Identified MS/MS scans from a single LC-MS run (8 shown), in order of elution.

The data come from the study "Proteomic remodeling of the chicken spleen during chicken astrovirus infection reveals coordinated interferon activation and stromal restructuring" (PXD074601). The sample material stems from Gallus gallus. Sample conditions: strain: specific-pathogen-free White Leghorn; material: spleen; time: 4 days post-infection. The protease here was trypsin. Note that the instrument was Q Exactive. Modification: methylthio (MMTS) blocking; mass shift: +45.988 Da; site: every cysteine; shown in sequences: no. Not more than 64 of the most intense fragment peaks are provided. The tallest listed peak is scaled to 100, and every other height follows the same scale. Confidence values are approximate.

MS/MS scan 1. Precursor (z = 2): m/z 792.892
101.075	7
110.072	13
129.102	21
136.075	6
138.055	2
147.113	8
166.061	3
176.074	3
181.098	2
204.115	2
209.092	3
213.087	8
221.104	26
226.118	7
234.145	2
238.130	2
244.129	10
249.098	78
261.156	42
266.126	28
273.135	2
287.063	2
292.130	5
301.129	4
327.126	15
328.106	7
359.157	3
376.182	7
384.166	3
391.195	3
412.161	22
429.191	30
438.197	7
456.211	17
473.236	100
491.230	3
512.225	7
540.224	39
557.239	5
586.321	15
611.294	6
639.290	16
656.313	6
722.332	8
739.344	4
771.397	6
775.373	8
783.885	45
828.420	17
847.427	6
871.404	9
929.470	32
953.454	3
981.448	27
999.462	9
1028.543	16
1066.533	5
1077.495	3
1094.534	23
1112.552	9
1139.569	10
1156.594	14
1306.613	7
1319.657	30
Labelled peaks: y1 = 147.113; y2 = 261.156; y3 = 376.182; y4 = 473.236; y5 = 586.321; y7 = 771.397; y8 = 828.420; y9 = 929.470; y10 = 1028.543; y11 = 1156.594; y12 = 1319.657; b2 = 266.126; b3 = 429.191; b4 = 557.239; b5 = 656.313; b8 = 871.404; b9 = 999.462; b10 = 1112.552; y1-H2O = 129.102; y2-NH3 = 244.129; y3-NH3 = 359.157; y4-NH3 = 456.211; y11-NH3 = 1139.569; b2-NH3 = 249.098; b3-NH3 = 412.161; b4-NH3 = 540.224; b5-NH3 = 639.290; b6-H2O = 739.344; b9-H2O = 981.448; b9-H2O²⁺ = 491.230; b10-H2O = 1094.534; b12-H2O = 1306.613; a2 = 238.130; parent-H2O²⁺ = 783.885; int(PD) = 213.087; int(HY-CO) = 273.135; int(YQ) = 292.130; int(HY) = 301.129; int(YQV) = 391.195; immonium H = 110.072; immonium Y = 136.075
Call: QHYQVTGGQLPDNK - confident
Bonds covered: 12 of 13 | Protein match: Leucine--tRNA ligase, cytoplasmic (LARS, A0A8V0Z3U7) | Measured neutral mass: 1583.769 Da | Order taken from the database: Q1-H2

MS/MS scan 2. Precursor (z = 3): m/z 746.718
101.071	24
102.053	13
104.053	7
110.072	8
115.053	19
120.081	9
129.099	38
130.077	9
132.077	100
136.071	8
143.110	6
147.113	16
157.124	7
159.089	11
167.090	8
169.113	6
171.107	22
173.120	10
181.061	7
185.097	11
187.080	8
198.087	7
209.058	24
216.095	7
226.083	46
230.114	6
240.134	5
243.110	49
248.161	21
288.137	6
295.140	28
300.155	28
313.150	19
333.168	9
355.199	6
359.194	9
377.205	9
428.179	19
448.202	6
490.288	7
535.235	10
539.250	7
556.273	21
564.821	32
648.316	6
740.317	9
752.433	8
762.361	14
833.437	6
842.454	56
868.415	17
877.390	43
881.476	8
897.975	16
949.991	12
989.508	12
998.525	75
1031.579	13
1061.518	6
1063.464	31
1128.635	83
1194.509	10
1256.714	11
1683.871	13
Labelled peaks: y1 = 147.113; y2 = 248.161; y3 = 377.205; y4 = 490.288; y9 = 1031.579; y10 = 1128.635; y10²⁺ = 564.821; y15²⁺ = 842.454; y17²⁺ = 949.991; y18²⁺ = 998.525; b2 = 243.110; y3-H2O = 359.194; y16-NH3²⁺ = 897.975; b2-NH3 = 226.083; int(QPS-H2O) = 295.140; int(QPS) = 313.150; int(EKP) = 355.199; int(PSNE) = 428.179; int(PSNEK) = 556.273; immonium Q = 101.071; immonium M = 104.053
Call: NQPSQPSNEKPPSLLMIETK - confident
Bonds covered: 9 of 19 | Protein match: U2 snRNP-associated SURP motif-containing protein (U2SURP, A0A8V0YTU7) | Measured neutral mass: 2237.132 Da | Order taken from the database: N1-Q2, S4-Q5, P6-K10, P12-M16

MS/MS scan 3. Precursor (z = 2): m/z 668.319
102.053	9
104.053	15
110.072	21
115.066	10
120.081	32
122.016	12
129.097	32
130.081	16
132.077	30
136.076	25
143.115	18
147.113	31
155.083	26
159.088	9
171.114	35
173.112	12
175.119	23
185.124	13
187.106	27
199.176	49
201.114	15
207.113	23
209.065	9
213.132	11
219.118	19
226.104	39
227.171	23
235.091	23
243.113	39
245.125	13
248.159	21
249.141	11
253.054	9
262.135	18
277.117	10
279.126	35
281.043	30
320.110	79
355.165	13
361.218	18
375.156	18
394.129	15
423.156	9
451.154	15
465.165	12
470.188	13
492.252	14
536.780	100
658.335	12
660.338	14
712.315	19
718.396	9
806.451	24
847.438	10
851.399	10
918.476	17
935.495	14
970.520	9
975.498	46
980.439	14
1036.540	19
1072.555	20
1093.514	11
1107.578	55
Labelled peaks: y1 = 147.113; y2 = 262.135; y4 = 492.252; y7 = 851.399; y8 = 980.439; y9 = 1093.514; b2 = 243.113; immonium M = 104.053
Call: NQLEEMVMVDK - probable
Bonds covered: 6 of 10 | Protein match: IQ motif containing GTPase activating protein 2 (IQGAP2, A0A8V0Y7K9) | Measured neutral mass: 1334.623 Da | Order taken from the database: N1-Q2, E5-V7, M8-V9
Likely co-fragmented peptide: LCPGAEDLEITK (2+, m/z 667.82): y2 = 248.159; y6 = 718.396; y7 = 847.438; y8 = 918.476; y9 = 975.498; y10 = 1072.555

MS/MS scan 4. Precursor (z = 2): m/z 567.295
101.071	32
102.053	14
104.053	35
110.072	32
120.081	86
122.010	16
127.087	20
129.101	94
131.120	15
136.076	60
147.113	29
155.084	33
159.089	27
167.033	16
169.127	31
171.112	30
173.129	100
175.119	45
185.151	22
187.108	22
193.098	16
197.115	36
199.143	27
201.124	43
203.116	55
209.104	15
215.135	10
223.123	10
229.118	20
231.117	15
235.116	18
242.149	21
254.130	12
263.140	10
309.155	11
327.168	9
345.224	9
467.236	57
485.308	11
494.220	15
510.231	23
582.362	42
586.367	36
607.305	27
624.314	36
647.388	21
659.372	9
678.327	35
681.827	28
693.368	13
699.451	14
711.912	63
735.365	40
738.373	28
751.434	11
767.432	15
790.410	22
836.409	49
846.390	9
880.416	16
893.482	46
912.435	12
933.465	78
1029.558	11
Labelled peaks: y1 = 175.119; y3 = 345.224; y4 = 494.220; y5 = 607.305; y6 = 735.365; y7 = 836.409; y8 = 933.465; y8²⁺ = 467.236; b2 = 201.124; b8 = 846.390; a2 = 173.129; int(PTQ-H2O) = 309.155; int(PTQ) = 327.168; immonium Q = 101.071
Call: TVPTQLCGLR - confident
Bonds covered: 8 of 9 | Protein match: Leucine rich repeat containing 57 (LRRC57, A0A8V0ZA54) | Measured neutral mass: 1132.575 Da | Order taken from the database: T1-V2

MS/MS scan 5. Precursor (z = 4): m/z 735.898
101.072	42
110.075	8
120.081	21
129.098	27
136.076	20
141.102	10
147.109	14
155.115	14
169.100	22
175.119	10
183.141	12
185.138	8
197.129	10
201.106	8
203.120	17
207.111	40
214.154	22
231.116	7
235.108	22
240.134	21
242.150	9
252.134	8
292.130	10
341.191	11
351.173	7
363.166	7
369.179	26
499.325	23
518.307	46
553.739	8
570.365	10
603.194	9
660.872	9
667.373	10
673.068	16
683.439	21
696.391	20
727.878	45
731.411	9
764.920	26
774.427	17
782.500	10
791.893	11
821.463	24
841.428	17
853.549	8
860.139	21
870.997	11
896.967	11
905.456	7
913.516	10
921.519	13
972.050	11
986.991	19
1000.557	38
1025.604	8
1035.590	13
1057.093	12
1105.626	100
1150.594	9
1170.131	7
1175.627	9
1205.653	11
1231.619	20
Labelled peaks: y1 = 175.119; y9²⁺ = 518.307; y12²⁺ = 660.872; y13²⁺ = 696.391; y14²⁺ = 764.920; y15²⁺ = 821.463; y16²⁺ = 870.997; y17²⁺ = 921.519; y18²⁺ = 972.050; y19²⁺ = 1000.557; y19³⁺ = 667.373; y20²⁺ = 1057.093; y21²⁺ = 1105.626; y23²⁺ = 1205.653; y25³⁺ = 860.139; b2 = 235.108; b3 = 363.166; a2 = 207.111; int(PAA) = 240.134; int(PAAE) = 369.179; immonium Q = 101.072; immonium F = 120.081
Call: SFQPAAEPLGTTVLHAAVDTRPQPLPAR - confident
Bonds covered: 15 of 27 | Protein match: Cytosolic endo-beta-N-acetylglucosaminidase (ENGASE, A0A8V1ABN3) | Measured neutral mass: 2939.563 Da | Order taken from the database: S1-F2, P4-A5, A6-E7, A17-D19, T20-A27
Likely co-fragmented peptide: QLGCGDAVLAPIAAK (2+, m/z 736.88): b2 = 242.150; y5 = 499.325; y6 = 570.365; y9 = 853.549; y11 = 1025.604; y13 = 1231.619

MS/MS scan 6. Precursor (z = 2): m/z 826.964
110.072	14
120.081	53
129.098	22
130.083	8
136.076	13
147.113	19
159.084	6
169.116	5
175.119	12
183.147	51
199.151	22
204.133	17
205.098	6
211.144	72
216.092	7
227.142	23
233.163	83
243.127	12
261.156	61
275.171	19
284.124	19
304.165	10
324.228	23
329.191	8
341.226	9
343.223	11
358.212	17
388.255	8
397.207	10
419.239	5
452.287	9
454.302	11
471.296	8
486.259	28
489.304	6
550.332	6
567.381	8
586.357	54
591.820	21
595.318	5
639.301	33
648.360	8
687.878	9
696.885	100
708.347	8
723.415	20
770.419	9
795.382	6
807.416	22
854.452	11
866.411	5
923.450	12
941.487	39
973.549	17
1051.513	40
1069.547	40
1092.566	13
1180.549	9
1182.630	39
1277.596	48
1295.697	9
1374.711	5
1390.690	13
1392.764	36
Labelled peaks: y1 = 147.113; y2 = 204.133; y3 = 275.171; y4 = 388.255; y5 = 489.304; y6 = 586.357; y7 = 723.415; y8 = 854.452; y9 = 941.487; y10 = 1069.547; y11 = 1182.630; y11²⁺ = 591.820; y12²⁺ = 648.360; y13 = 1392.764; y13²⁺ = 696.885; y14²⁺ = 770.419; b2 = 261.156; b3 = 358.212; b4 = 471.296; y13-H2O²⁺ = 687.878; a2 = 233.163; int(PL-CO) = 183.147; int(PL) = 211.144; int(PLI) = 324.228; int(PLIQ) = 452.287; immonium H = 110.072; immonium F = 120.081
Call: LFPLIQSMHPTLAGK - confident
Bonds covered: 14 of 14 | Measured neutral mass: 1651.913 Da | Order taken from the database: none

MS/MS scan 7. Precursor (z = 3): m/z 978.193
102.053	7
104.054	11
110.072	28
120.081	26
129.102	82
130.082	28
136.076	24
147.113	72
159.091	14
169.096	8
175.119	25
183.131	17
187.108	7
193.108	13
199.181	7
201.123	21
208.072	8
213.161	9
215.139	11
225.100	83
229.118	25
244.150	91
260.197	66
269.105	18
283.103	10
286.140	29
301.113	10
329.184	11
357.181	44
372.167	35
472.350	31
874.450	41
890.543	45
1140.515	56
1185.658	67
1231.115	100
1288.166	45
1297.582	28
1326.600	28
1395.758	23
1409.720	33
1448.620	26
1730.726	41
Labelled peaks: y1 = 147.113; y2 = 260.197; y4 = 472.350; y8 = 890.543; y16²⁺ = 874.450; b2 = 229.118; b3 = 286.140; b4 = 357.181; b11 = 1185.658; b23²⁺ = 1231.115; y1-H2O = 129.102; a2 = 201.123; a4 = 329.184; int(LV) = 213.161; immonium F = 120.081; immonium Y = 136.076
Call: IDGALVVRPYTPISSDDDKGFVDLVIK - probable
Bonds covered: 8 of 26 | Protein match: NADH-cytochrome b5 reductase 3 (A4GALT, A0A8V0YHD4) | Measured neutral mass: 2931.557 Da | Order taken from the database: I1-D2, L5-T11, P12-K19, G20-D23, L24-V25

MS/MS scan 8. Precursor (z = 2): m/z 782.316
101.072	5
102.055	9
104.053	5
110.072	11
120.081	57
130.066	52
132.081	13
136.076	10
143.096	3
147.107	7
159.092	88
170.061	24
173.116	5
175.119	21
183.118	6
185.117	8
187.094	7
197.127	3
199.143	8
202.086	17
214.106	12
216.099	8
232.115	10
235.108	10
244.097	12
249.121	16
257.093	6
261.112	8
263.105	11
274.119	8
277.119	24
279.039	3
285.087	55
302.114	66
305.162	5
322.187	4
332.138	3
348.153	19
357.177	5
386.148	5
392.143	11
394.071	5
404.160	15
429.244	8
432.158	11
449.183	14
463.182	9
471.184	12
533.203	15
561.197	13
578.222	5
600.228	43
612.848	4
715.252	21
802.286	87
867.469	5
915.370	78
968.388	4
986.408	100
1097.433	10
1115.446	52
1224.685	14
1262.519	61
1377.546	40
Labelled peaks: y1 = 175.119; y2 = 322.187; y3 = 471.184; y4 = 600.228; y5 = 715.252; y6 = 802.286; y7 = 915.370; y8 = 986.408; y9 = 1115.446; y10 = 1262.519; y11 = 1377.546; b2 = 302.114; b3 = 449.183; b4 = 578.222; y2-NH3 = 305.162; y8-H2O = 968.388; y9-H2O = 1097.433; a2 = 274.119; int(FE-CO) = 249.121; int(FE) = 277.119; int(FEA) = 348.153; int(DFE) = 392.143; int(DEC) = 394.071; int(DFEA) = 463.182; immonium E = 102.055; immonium F = 120.081; immonium W = 159.092
Call: WDFEALSDECFR - confident
Bonds covered: 11 of 11 | Protein match: Lysosomal Pro-X carboxypeptidase (PRCP, A0A1D5PVG8) | Measured neutral mass: 1562.617 Da | Order taken from the database: none